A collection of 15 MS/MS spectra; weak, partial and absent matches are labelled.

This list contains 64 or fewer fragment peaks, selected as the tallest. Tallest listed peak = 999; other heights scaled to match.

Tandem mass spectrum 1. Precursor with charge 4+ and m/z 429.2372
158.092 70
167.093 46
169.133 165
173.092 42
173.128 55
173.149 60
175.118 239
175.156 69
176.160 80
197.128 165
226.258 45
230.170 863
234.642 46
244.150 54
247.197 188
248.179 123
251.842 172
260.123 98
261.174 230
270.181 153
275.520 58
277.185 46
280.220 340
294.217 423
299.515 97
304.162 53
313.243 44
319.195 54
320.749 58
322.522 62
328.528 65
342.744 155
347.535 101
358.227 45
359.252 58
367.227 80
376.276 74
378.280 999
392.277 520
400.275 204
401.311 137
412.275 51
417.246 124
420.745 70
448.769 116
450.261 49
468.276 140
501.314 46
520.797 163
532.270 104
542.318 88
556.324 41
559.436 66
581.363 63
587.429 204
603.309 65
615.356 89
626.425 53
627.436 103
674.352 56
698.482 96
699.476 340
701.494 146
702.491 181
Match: [+229.1629]-K[+229.1629]H[+57.0215]DSGAADLER (70%); something else (30%)
Neutral mass: 1712.920 Da
Fragment matches: y1+ (175.118), y2+ (304.162), y3+ (417.246), y4+ (532.270), y5+ (603.309), y6+ (674.352), b1+ (587.429), b1++ (294.217), b2+++ (261.174), b3++ (448.769), b3+++ (299.515), b4+++ (328.528), b5++ (520.797), b5+++ (347.535), b6++ (556.324), y1-NH3+ (158.092), a1+ (559.436), cleaved tag (230.170)

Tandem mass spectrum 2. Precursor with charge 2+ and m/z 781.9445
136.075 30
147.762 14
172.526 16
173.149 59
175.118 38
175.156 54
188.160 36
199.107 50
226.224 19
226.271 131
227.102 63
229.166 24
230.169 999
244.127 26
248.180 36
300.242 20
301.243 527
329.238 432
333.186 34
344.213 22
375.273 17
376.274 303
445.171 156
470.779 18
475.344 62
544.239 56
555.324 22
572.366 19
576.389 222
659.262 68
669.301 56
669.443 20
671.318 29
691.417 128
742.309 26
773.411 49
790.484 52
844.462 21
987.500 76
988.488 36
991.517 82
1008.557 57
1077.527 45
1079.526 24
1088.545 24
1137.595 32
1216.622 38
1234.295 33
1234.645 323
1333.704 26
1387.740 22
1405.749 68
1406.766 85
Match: [+229.1629]-VPEW[+31.9898]VDTVK[+229.1629] (90%)
Calculated mass: 1561.8758 Da
Neutral mass: 1561.874 Da
Fragment matches: y1+ (376.274), y2+ (475.344), y3+ (576.389), y4+ (691.417), y5+ (790.484), y6+ (1008.557), y7+ (1137.595), y8+ (1234.645), b1+ (329.238), b6+ (987.500), b7+ (1088.545), y6-NH3+ (991.517), a1+ (301.243), PE-CO internal (199.107), PE internal (227.102), PEW[+31.9898] internal (445.171), PEW[+31.9898]V internal (544.239), PEW[+31.9898]VD internal (659.262), cleaved tag (230.169)

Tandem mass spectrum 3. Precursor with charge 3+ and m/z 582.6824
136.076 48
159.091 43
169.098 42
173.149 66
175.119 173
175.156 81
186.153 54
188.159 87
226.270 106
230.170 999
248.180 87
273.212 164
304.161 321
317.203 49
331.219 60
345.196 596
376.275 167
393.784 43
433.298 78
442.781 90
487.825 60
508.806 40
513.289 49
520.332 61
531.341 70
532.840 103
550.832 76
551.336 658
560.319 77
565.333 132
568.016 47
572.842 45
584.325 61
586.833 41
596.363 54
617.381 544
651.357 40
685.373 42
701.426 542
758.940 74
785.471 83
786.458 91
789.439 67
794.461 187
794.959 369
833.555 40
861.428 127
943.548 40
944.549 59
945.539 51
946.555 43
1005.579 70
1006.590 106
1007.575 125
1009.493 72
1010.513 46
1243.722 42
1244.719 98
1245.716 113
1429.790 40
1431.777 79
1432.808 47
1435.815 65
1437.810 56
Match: [+229.1629]-DPAATSK[+229.1629]PSGK[+229.1629] (99%)
Calculated mass: 1745.0292 Da
Neutral mass: 1745.025 Da
Fragment matches: y1+ (376.275), y2+ (433.298), y3+ (520.332), y4+ (617.381), y5++ (487.825), y6++ (531.341), y10++ (701.426), b1+ (345.196), b3+ (513.289), b4+ (584.325), b5+ (685.373), b7++ (565.333), a1+ (317.203), PAATSK[+229.1629] internal (785.471), cleaved tag (230.170)

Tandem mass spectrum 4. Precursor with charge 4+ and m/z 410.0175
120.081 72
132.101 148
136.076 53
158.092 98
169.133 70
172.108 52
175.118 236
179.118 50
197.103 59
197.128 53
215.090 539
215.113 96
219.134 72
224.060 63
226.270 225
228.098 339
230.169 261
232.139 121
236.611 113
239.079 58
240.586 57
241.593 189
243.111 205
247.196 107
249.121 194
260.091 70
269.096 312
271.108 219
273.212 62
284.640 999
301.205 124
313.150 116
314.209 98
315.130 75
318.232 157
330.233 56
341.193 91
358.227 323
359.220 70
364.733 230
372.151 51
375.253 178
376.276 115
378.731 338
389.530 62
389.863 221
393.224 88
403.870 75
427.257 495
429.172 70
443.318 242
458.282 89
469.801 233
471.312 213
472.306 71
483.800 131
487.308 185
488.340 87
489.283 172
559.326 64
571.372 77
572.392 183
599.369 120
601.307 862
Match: [+229.1629]-RLQEPIVLT[-18.0106]K[+229.1629] (40%); [+229.1629]-ALAGK[+229.1629]PRPRGR (10%); something else (50%)
More than one sequence is compatible with the scan.
Neutral mass: 1636.041 Da
Fragment matches, taking the likeliest candidate: y1+ (376.276), y3+ (572.392), b3++ (314.209), b4++ (378.731), b5++ (427.257), b6++ (483.800), cleaved tag (230.169)

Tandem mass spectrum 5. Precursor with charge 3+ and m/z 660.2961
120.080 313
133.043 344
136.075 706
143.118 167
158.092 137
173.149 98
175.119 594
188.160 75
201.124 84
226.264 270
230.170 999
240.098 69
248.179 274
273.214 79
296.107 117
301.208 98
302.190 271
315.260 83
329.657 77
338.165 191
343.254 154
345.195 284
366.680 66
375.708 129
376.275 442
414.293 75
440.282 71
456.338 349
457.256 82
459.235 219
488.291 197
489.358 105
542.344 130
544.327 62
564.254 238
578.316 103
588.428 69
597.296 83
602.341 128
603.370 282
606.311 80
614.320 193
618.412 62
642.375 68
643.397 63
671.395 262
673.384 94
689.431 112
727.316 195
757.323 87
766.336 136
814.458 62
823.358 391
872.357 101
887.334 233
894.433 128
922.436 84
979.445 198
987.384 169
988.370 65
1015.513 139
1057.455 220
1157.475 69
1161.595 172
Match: [+229.1629]-N[+0.9840]NFC[+57.0215]GVGIC[+57.0215]YGSMNR (95%)
Calculated mass: 1977.8698 Da
Neutral mass: 1977.866 Da
Fragment matches: y1+ (175.119), y5+ (564.254), y6+ (727.316), y9+ (1057.455), b1+ (345.195), b2+ (459.235), b3+ (606.311), b4+ (766.336), b5+ (823.358), b6+ (922.436), b7+ (979.445), y1-NH3+ (158.092), a3+ (578.316), a6+ (894.433), Imm-F (120.080), Imm-C(cam) (133.043), Imm-Y (136.075), cleaved tag (230.170)

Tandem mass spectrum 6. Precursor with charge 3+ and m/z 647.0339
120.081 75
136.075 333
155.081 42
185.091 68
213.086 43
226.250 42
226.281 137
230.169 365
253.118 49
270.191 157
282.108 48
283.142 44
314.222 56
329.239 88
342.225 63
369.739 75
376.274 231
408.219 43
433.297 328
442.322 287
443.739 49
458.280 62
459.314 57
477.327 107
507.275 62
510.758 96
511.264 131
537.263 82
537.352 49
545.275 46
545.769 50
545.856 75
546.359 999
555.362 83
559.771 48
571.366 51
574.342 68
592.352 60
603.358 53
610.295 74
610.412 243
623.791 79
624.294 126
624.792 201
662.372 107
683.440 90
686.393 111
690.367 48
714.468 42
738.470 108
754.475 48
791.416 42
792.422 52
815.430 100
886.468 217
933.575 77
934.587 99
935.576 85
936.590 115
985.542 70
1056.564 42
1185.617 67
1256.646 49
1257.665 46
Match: [+229.1629]-K[+100.0160]LDEAVAEAHLGK[+229.1629] (90%)
Calculated mass: 1938.0828 Da
Neutral mass: 1938.080 Da
Fragment matches: y1+ (376.274), y2+ (433.297), y4+ (683.440), y4++ (342.225), y5+ (754.475), b1+ (458.280), b2+ (571.366), b3+ (686.393), b4+ (815.430), b4++ (408.219), b5+ (886.468), b5++ (443.739), b6+ (985.542), b7+ (1056.564), b8+ (1185.617), b9+ (1256.646), cleaved tag (230.169)

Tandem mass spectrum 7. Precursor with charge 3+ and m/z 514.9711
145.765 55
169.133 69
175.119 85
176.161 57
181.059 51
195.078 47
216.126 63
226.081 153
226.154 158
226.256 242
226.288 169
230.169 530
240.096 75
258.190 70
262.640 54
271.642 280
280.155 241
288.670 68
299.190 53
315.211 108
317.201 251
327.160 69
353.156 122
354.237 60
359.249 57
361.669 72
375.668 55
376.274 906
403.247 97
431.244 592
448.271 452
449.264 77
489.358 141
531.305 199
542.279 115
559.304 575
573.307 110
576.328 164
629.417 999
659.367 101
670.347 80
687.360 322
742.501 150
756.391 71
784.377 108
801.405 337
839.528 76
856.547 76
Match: [+229.1629]-SNQQNLGT[-18.0106]IK[+229.1629] (90%)
Calculated mass: 1541.8931 Da
Neutral mass: 1541.891 Da
Fragment matches: y1+ (376.274), y2+ (489.358), y4+ (629.417), y4++ (315.211), y5+ (742.501), y6+ (856.547), b1+ (317.201), b2+ (431.244), b3+ (559.304), b4+ (687.360), b5+ (801.405), y1-NH3+ (359.249), b3-NH3+ (542.279), b5-NH3+ (784.377), a2+ (403.247), a3+ (531.305), a4+ (659.367), cleaved tag (230.169)

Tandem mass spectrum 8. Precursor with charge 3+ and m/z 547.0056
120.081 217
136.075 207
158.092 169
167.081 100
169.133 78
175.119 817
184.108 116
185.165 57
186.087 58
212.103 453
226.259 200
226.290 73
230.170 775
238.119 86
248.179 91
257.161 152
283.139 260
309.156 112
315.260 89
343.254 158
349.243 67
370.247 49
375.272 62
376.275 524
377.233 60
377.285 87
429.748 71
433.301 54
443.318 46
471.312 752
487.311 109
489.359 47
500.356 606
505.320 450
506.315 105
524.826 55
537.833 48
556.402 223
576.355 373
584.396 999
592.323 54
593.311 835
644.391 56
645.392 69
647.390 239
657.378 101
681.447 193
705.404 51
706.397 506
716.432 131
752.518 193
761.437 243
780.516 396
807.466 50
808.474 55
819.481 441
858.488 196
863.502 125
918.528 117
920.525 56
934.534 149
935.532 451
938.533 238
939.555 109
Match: [+229.1629]-IQLPVPNAAEK[+229.1629] at M+1 (99%)
Calculated mass: 1636.9918 Da
Neutral mass: 1637.995 Da (M+1 peak)
Fragment matches: y1+ (376.275), y2+ (505.320), y3+ (576.355), y4+ (647.390), y5+ (761.437), y6+ (858.488), y6++ (429.748), b1+ (343.254), b2+ (471.312), b3+ (584.396), b4+ (681.447), b5+ (780.516), y2-H2O+ (487.311), a1+ (315.260), a2+ (443.318), a3+ (556.402), a5+ (752.518), PNA internal (283.139), cleaved tag (230.170)

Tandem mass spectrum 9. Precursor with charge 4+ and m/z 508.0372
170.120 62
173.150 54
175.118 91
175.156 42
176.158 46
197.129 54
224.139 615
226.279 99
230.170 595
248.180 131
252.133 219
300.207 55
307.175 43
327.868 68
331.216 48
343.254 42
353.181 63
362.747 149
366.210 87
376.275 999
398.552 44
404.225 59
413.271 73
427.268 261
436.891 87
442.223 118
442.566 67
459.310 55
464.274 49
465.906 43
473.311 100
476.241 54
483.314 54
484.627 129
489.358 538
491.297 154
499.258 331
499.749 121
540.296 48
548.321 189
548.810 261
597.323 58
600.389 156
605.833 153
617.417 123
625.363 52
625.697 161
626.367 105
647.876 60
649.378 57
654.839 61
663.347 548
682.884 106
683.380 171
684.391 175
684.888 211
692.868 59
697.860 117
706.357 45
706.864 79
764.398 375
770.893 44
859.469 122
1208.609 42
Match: [+229.1629]-HK[+229.1629]EQN[+0.9840]NDSQLK[+229.1629] (60%); [+229.1629]-HK[+229.1629]EQNN[+0.9840]DSQLK[+229.1629] (40%)
The doubt is over which residue is modified.
Neutral mass: 2028.120 Da
Fragment matches, taking the likeliest candidate: y1+ (376.275), y2+ (489.358), y3+ (617.417), b2++ (362.747), b3++ (427.268), b4++ (491.297), b4+++ (327.868), b5++ (548.810), b5+++ (366.210), b6++ (605.833), b6+++ (404.225), b7++ (663.347), b7+++ (442.566), b8++ (706.864), b9++ (770.893), y3-NH3+ (600.389), b5-NH3++ (540.296), b6-NH3++ (597.323), b7-NH3++ (654.839), b8-H2O++ (697.860), cleaved tag (230.170)

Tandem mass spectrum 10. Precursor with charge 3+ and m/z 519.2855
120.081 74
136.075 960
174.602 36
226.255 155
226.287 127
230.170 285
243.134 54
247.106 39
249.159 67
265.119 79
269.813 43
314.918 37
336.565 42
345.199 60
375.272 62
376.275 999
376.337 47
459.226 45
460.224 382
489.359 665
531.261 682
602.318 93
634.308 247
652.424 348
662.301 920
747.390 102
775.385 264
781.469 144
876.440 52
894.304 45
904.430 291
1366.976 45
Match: [+229.1629]-DN[+0.9840]AMLEYLK[+229.1629] (99%)
Calculated mass: 1554.8369 Da
Neutral mass: 1554.835 Da
Fragment matches: y1+ (376.275), y2+ (489.359), y3+ (652.424), y4+ (781.469), b1+ (345.199), b2+ (460.224), b3+ (531.261), b4+ (662.301), b5+ (775.385), b6+ (904.430), a4+ (634.308), a5+ (747.390), LE internal (243.134), Imm-Y (136.075), cleaved tag (230.170)

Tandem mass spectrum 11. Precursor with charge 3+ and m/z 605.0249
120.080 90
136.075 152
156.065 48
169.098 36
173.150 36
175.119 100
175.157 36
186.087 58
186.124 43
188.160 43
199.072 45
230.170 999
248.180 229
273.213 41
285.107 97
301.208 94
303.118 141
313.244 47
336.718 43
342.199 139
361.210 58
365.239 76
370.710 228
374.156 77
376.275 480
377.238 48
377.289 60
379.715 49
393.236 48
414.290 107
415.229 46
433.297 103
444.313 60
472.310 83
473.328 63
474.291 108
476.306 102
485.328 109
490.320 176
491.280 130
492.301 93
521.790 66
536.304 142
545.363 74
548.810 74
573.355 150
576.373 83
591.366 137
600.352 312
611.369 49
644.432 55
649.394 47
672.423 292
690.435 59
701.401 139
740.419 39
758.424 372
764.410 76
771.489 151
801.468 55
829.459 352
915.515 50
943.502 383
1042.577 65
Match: none found
Neutral mass: 1812.053 Da

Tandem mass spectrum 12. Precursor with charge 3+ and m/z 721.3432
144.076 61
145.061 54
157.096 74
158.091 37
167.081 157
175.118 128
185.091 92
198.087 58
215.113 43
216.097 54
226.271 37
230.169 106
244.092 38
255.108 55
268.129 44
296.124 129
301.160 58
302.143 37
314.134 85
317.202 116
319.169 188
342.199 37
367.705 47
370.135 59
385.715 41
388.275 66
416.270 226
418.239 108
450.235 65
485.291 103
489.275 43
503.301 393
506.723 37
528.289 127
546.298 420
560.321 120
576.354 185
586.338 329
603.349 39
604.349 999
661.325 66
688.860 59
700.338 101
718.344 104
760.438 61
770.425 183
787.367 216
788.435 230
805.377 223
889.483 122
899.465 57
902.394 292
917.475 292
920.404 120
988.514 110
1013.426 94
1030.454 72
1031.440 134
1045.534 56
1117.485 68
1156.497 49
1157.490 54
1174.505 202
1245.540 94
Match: [+229.1629]-SVSTPSEAGSQD[-18.0106]SGDGAVGSR (30%); [+229.1629]-SVSTPSEAGS[-18.0106]QDSGDGAVGSR (30%); [+229.1629]-SVSTPSEAGSQDS[-18.0106]GDGAVGSR (25%); something else (15%)
The doubt is over which residue is modified.
Neutral mass: 2161.008 Da
Fragment matches, taking the likeliest candidate: y1+ (175.118), y3+ (319.169), y4+ (418.239), y5+ (489.275), y6+ (546.298), y7+ (661.325), y8+ (718.344), y9+ (805.377), y10+ (902.394), y11+ (1030.454), y12+ (1117.485), y13+ (1174.505), y14+ (1245.540), b1+ (317.202), b2+ (416.270), b3+ (503.301), b4+ (604.349), b6+ (788.435), b7+ (917.475), b8+ (988.514), b9+ (1045.534), y1-NH3+ (158.091), y3-H2O+ (301.160), y3-NH3+ (302.143), y6-H2O+ (528.289), y8-H2O+ (700.338), y9-H2O+ (787.367), y11-NH3+ (1013.426), y11-H2O++ (506.723), y13-H2O+ (1156.497), b3-H2O+ (485.291), b4-H2O+ (586.338), b6-H2O+ (770.425), b7-H2O+ (899.465), a2+ (388.275), a4+ (576.354), a6+ (760.438), a7+ (889.483), GS internal (145.061), VG internal (157.096), PS-H2O internal (167.081), PS internal (185.091), SQ-H2O internal (198.087), SQ internal (216.097), DGA internal (244.092), PSE-H2O internal (296.124), PSE internal (314.134), GSQD[-18.0106] internal (370.135), cleaved tag (230.169)

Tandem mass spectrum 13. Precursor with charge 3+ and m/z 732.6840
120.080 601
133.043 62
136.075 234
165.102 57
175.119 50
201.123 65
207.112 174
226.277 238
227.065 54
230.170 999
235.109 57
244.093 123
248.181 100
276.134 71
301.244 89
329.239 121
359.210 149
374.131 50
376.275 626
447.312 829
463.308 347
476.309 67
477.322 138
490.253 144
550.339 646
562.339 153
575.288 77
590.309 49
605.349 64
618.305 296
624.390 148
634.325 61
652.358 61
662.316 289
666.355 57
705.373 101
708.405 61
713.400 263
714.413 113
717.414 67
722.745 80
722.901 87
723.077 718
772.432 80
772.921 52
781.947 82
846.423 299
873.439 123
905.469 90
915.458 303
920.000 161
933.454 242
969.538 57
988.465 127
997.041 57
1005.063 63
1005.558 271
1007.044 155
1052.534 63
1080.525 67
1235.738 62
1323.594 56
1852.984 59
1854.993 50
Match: [+229.1629]-EMQN[+0.9840]LSFQDC[+57.0215]YSSK[+229.1629] (95%)
Calculated mass: 2195.0281 Da
Neutral mass: 2195.030 Da
Fragment matches: y1+ (376.275), y2+ (463.308), y3+ (550.339), y4+ (713.400), y5+ (873.439), y6+ (988.465), b1+ (359.210), b2+ (490.253), b3+ (618.305), b5+ (846.423), b6+ (933.454), b7+ (1080.525), b9+ (1323.594), a3+ (590.309), a7+ (1052.534), LS internal (201.123), SF-CO internal (207.112), SF internal (235.109), QN[+0.9840] internal (244.093), FQ internal (276.134), Imm-F (120.080), Imm-C(cam) (133.043), Imm-Y (136.075), cleaved tag (230.170)

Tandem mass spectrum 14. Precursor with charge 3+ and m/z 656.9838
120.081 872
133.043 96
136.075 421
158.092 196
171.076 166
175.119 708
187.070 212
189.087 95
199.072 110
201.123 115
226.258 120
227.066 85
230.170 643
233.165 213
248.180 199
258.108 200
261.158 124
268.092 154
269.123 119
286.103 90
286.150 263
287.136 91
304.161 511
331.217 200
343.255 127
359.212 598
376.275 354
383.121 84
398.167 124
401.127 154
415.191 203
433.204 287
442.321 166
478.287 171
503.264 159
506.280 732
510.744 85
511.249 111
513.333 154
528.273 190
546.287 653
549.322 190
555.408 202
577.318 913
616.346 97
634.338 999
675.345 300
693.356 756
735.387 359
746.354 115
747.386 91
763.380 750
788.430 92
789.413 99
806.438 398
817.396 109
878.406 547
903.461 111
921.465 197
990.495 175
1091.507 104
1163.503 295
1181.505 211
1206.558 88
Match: [+229.1629]-EFAGEDTS[-18.0106]DLFLEER (70%); [+229.1629]-EFAGEDT[-18.0106]SDLFLEER (15%); [+229.1629]-EFAGEDTSD[-18.0106]LFLEER (5%)
The doubt is over which residue is modified.
Neutral mass: 1967.930 Da
Fragment matches, taking the likeliest candidate: y1+ (175.119), y2+ (304.161), y3+ (433.204), y4+ (546.287), y5+ (693.356), y6+ (806.438), y7+ (921.465), y8+ (990.495), y10+ (1206.558), b1+ (359.212), b2+ (506.280), b3+ (577.318), b4+ (634.338), b5+ (763.380), b6+ (878.406), b9+ (1163.503), y1-NH3+ (158.092), y2-H2O+ (286.150), y2-NH3+ (287.136), y3-H2O+ (415.191), y4-H2O+ (528.273), y5-H2O+ (675.345), y6-H2O+ (788.430), y6-NH3+ (789.413), y7-H2O+ (903.461), a1+ (331.217), a2+ (478.287), a3+ (549.322), a5+ (735.387), TS[-18.0106] internal (171.076), GE internal (187.070), LF-CO internal (233.165), AGE internal (258.108), LF internal (261.158), DTS[-18.0106]-H2O internal (268.092), DTS[-18.0106] internal (286.103), DTS[-18.0106]D internal (401.127), Imm-F (120.081), cleaved tag (230.170)

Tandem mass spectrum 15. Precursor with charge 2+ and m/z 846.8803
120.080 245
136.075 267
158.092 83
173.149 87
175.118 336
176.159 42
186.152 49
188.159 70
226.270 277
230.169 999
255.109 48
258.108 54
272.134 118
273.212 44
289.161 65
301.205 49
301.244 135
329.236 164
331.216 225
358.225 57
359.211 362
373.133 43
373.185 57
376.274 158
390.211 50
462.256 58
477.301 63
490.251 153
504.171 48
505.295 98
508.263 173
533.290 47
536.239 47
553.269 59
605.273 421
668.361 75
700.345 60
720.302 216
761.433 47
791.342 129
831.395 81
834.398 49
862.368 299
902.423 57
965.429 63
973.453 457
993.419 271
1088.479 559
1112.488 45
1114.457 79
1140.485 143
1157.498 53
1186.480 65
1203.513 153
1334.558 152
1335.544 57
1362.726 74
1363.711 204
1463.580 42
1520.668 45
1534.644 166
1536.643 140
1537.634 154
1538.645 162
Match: [+229.1629]-EMN[+0.9840]DAAMFYTNR (99%)
Calculated mass: 1691.7486 Da
Neutral mass: 1691.746 Da
Fragment matches: y1+ (175.118), y2+ (289.161), y3+ (390.211), y4+ (553.269), y5+ (700.345), y6+ (831.395), y7+ (902.423), y8+ (973.453), y9+ (1088.479), y10+ (1203.513), y11+ (1334.558), b1+ (359.211), b2+ (490.251), b3+ (605.273), b4+ (720.302), b5+ (791.342), b6+ (862.368), b7+ (993.419), b8+ (1140.485), y1-NH3+ (158.092), y2-NH3+ (272.134), y3-NH3+ (373.185), y4-NH3+ (536.239), y10-NH3+ (1186.480), a1+ (331.216), a2+ (462.256), a7+ (965.429), a8+ (1112.488), DAA internal (258.108), N[+0.9840]DAA internal (373.133), Imm-F (120.080), Imm-Y (136.075), cleaved tag (230.169)

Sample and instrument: The biological source of the sample is Homo sapiens. Sample details: strain: SaOS-2; material: osteosarcoma cells; tmt mix: MST4 overexpression and empty vector control, three replicates each. Enzymatic digestion was performed using trypsin. Acquisition details: instrument Orbitrap Fusion, fragmentation HCD.